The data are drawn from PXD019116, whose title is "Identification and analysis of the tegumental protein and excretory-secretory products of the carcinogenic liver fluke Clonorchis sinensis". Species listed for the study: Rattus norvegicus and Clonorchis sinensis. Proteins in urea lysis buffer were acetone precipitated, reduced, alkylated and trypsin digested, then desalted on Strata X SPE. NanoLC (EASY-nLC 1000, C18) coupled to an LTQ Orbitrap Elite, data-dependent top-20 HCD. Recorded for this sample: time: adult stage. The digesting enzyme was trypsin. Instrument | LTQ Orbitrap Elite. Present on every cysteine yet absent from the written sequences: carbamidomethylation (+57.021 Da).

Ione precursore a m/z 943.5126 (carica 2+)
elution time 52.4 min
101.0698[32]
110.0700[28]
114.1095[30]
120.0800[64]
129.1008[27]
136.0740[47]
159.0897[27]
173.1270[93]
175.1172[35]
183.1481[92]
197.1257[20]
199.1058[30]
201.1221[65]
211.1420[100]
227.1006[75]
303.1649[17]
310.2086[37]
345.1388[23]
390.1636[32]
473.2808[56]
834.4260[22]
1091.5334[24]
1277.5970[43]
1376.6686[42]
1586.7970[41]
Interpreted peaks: 173.1270 (a2), 201.1221 (b2), 120.0800 (imm. F), 473.2808 (y4), 1277.5970 (y10), 1376.6686 (y11), 1586.7970 (y13), 310.2086 (internal VPI), 175.1172 (y1), 101.0698 (imm. Q), 159.0897 (imm. W), 1091.5334 (y9), 834.4260 (y7)
Top hit: TVVPIVWQEVFDQGLR (0.90)
PTMs: none | Intensity explained: 53% | Backbone bonds with an ion: 8 of 15 | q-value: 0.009 | Neutral mass: 1885.011 Da | Order not fixed by the main ion series: T1-V2, P4-I5, Q8-E9, V10-D12, Q13-L15